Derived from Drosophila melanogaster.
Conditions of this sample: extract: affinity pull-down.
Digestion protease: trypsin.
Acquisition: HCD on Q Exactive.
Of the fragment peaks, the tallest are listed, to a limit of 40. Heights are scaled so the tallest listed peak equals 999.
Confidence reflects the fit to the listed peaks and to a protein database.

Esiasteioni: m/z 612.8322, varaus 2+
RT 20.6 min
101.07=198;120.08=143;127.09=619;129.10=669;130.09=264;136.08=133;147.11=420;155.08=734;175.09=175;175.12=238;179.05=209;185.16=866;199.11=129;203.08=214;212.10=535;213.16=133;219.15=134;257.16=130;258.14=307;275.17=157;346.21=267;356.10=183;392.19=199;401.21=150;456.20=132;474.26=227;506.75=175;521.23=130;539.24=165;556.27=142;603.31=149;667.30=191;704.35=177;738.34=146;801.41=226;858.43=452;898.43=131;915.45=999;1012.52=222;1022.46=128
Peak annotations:
* 101.07 = imm(Q)
* 127.09 = internal PG-CO
* 129.10 = y1-H2O
* 130.09 = y1-NH3
* 147.11 = y1
* 155.08 = internal PG
* 185.16 = a2
* 199.11 = internal PT
* 212.10 = internal PGG
* 213.16 = b2
* 257.16 = y2-H2O
* 258.14 = y2-NH3
* 275.17 = y2
* 346.21 = y3
* 401.21 = y7^2
* 456.20 = internal PTEQ
* 474.26 = y4
* 506.75 = y10^2
* 539.24 = internal PGGPTE
* 603.31 = y5
* 704.35 = y6
* 801.41 = y7
* 858.43 = y8
* 898.43 = y9-NH3
* 915.45 = y9
Candidates:
#1 LVPGGPTEQAQK (0.99)
Share of listed intensity explained: 76%; Bond coverage: 10 of 11; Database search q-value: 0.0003; Species: Drosophila melanogaster; Observed mass: 1223.650 Da; Order taken from the database: L1-V2